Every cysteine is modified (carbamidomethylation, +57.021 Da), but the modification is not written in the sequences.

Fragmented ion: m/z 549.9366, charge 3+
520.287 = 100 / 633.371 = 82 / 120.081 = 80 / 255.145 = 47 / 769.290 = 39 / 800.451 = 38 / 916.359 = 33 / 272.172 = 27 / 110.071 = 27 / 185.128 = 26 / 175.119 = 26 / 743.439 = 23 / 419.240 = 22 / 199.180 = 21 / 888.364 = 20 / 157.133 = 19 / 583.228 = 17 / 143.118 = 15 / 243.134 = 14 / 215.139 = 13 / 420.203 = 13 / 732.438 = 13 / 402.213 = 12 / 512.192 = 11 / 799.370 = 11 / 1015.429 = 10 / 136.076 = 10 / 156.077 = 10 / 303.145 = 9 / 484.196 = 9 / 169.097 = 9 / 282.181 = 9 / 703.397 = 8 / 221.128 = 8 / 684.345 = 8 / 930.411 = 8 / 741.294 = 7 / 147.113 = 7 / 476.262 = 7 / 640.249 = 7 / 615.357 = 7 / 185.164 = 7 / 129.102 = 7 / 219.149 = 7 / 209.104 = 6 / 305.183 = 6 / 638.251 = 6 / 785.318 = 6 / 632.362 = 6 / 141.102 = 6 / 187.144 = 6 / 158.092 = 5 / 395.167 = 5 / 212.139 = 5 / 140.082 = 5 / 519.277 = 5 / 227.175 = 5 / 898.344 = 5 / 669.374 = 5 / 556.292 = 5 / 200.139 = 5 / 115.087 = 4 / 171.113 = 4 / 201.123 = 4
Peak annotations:
* 175.119 = y1
* 272.172 = y2
* 419.240 = y3
* 520.287 = y4
* 633.371 = y5
* 732.438 = y6
* 512.192 = b4
* 583.228 = b5
* 640.249 = b6
* 769.290 = b7
* 916.359 = b8
* 1015.429 = b9
* 158.092 = y1-NH3
* 255.145 = y2-NH3
* 402.213 = y3-NH3
* 615.357 = y5-H2O
* 898.344 = b8-H2O
* 484.196 = a4
* 741.294 = a7
* 888.364 = a8
* 187.144 = int. IT-CO
* 209.104 = int. HA
* 215.139 = int. IT
* 395.167 = int. HAGE
* 110.071 = imm(H)
* 120.081 = imm(F)
Candidate peptides:
#1 MDQHAGEFVITFPR [high, 99%]
Molecular formula: C74H110N20O21S
Error: +0.3 ppm
Matched intensity: 63%
Bond coverage: 10 of 13
Neutral mass: 1646.788 Da

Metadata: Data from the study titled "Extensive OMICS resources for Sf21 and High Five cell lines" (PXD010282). The study's record names Spodoptera frugiperda and Trichoplusia ni. Experimental condition: strain: Sf21; material: cells; extract: tryptic peptides, high pH reversed-phase prefractionated; method: MaxQuant Andromeda peak list, HCD FTMS. Digestion enzyme: trypsin. Fragments with a clear isotope pattern were recalculated as singly charged ions.